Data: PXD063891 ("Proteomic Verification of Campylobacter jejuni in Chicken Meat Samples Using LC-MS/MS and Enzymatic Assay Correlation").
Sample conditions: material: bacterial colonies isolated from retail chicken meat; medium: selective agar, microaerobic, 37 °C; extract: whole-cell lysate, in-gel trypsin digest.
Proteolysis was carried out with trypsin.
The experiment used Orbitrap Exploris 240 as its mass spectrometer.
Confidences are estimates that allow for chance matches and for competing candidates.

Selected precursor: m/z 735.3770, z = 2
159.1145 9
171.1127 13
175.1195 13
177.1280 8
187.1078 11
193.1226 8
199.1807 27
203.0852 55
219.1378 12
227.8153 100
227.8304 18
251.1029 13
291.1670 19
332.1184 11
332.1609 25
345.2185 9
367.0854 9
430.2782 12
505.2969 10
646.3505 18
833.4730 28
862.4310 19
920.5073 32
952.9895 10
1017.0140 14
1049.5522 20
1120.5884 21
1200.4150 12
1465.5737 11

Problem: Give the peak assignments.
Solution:
187.1078	y2-NH3
251.1029	b2
291.1670	y3
332.1609	b3-H2O
505.2969	y5
833.4730	y9
920.5073	y10
1049.5522	y11
1120.5884	y12

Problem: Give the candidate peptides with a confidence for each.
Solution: YSVAESGGTLTISGK 99%

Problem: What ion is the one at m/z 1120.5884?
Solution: The signal at m/z 1120.5884 is annotated y12: the last 12 residues (AESGGTLTISGK), charge 1+.

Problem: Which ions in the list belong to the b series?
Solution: b2.